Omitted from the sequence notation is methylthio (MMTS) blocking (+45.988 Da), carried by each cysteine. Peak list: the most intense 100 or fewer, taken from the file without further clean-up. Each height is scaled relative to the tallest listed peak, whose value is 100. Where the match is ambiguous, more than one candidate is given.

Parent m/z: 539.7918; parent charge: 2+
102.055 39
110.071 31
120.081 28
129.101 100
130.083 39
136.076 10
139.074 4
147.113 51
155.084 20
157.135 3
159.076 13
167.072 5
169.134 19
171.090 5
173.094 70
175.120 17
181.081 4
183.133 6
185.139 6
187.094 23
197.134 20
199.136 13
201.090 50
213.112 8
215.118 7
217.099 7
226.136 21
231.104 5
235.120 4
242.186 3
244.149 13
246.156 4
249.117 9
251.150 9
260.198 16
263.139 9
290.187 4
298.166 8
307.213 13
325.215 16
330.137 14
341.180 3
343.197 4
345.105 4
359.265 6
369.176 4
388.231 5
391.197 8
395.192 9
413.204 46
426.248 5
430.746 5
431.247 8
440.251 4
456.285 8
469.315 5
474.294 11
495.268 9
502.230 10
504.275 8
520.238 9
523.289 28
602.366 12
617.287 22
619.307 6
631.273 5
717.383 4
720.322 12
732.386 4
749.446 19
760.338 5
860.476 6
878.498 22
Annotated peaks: {"147.113": "y1 +K", "260.198": "y2 +L", "359.265": "y3 +V", "474.294": "y4 +D", "749.446": "y6 +FK", "878.498": "y7 +E", "504.275": "y8^2+ +E", "201.090": "b2 +AE", "720.322": "b6", "129.101": "y1-H2O", "242.186": "y2-H2O", "456.285": "y4-H2O", "430.746": "y7-H2O^2+", "431.247": "y7-NH3^2+", "495.268": "y8-H2O^2+", "173.094": "a2", "343.197": "KDV internal", "391.197": "FKD internal", "520.238": "EFKD internal", "102.055": "immonium E", "120.081": "immonium F"}
Proposed sequence: AEEFKDVLK - 99%
Mods: none | Elemental formula: C49H79N11O16 | Calculated mass: 1077.5706 Da | Precursor mass error: -1.5 ppm | Share of listed intensity explained: 46% | Bonds covered: 7 of 8 | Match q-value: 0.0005 | Species: Campylobacter jejuni | Order not fixed by the main ion series: F4-K5

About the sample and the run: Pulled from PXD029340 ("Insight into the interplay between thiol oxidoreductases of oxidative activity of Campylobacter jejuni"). The specimen is from Campylobacter jejuni subsp. jejuni 81116. Conditions of this sample: strain: 81116; genome: CP000814; material: cells; extract: periplasmic proteins (osmotic shock, TCA precipitation); medium: BHI with 5% fetal bovine serum; time: 16-18 h; setting: microaerobic, 37 °C. The sample was digested using trypsin. Acquisition instrument: Q Exactive.